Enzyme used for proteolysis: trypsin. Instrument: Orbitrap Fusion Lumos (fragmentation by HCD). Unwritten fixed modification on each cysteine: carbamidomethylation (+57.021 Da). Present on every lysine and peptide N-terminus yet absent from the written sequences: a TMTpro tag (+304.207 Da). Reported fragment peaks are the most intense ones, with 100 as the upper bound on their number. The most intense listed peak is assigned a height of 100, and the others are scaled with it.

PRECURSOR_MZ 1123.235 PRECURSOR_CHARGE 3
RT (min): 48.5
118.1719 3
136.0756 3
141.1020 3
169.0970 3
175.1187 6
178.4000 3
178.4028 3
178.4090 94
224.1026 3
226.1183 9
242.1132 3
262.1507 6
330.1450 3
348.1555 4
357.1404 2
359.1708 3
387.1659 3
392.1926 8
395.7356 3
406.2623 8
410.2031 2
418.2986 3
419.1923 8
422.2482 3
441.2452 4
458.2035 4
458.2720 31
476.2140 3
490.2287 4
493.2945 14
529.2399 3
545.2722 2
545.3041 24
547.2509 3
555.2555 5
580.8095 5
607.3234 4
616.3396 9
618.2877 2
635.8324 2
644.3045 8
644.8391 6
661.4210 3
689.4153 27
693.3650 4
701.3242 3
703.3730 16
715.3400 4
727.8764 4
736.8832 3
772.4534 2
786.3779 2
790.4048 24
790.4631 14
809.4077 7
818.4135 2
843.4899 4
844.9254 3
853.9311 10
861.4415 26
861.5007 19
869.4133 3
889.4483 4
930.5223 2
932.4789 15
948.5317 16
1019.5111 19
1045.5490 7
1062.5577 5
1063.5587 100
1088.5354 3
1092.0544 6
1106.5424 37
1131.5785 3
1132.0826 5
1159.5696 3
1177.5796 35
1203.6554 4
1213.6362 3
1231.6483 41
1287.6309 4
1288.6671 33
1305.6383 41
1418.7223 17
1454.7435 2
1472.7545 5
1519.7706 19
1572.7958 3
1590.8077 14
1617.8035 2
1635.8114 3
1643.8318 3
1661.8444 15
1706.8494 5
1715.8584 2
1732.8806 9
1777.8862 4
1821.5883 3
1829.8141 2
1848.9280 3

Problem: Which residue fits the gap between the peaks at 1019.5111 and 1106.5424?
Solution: The gap comes to 87.0313. The residue that fits is serine (S), residue mass 87.0320.

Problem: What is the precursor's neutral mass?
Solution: It is 3366.683 Da, since (m/z − 1.00728) × 3 gives that value.

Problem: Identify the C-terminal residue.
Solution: It is arginine (R).

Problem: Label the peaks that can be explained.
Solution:
* 136.08 = Imm-Y
* 141.10 = internal PA-CO
* 169.10 = internal PA
* 175.12 = y1
* 224.10 = internal GPS-H2O
* 226.12 = internal PAG
* 242.11 = internal GPS
* 262.15 = y2
* 330.15 = internal PSY-H2O
* 348.16 = internal PSY
* 406.26 = b1
* 410.20 = internal PAGPS
* 419.19 = internal PSYA
* 441.25 = y4-NH3
* 458.27 = y4
* 490.23 = internal PSYAA
* 493.29 = b2
* 545.30 = y5
* 616.34 = y6
* 661.42 = a4
* 689.42 = b4
* 703.37 = y7
* 772.45 = b5-H2O
* 790.40 = y8
* 790.46 = b5
* 843.49 = b6-H2O
* 861.44 = y9
* 861.50 = b6
* 930.52 = b7-H2O
* 932.48 = y10
* 948.53 = b7
* 1019.51 = y11
* 1045.55 = b8-H2O
* 1063.56 = b8
* 1088.54 = y12-H2O
* 1106.54 = y12
* 1159.57 = y13-H2O
* 1177.58 = y13
* 1203.66 = a10
* 1213.64 = b10-H2O
* 1231.65 = b10
* 1287.63 = y14-H2O
* 1288.67 = b11
* 1305.64 = y14
* 1418.72 = y15
* 1454.74 = b13-H2O
* 1472.75 = b13
* 1519.77 = y16
* 1572.80 = y17-H2O
* 1590.81 = y17
* 1617.80 = b14-H2O
* 1635.81 = b14
* 1643.83 = y18-H2O
* 1661.84 = y18
* 1706.85 = b15
* 1715.86 = y19-NH3
* 1732.88 = y19
* 1777.89 = b16
* 1848.93 = b17

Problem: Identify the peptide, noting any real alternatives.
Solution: TSPVTASDPAGPSYAAATLQASSAASSASPVSR
Match probability: 99%

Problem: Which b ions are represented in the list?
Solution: b1, b2, b4, b5, b6, b7, b8, b10, b11, b13, b14, b15, b16 and b17.

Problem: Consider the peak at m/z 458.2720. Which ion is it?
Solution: m/z 458.2720 = y4; the last 4 residues (PVSR), charge 1+.

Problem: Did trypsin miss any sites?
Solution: None.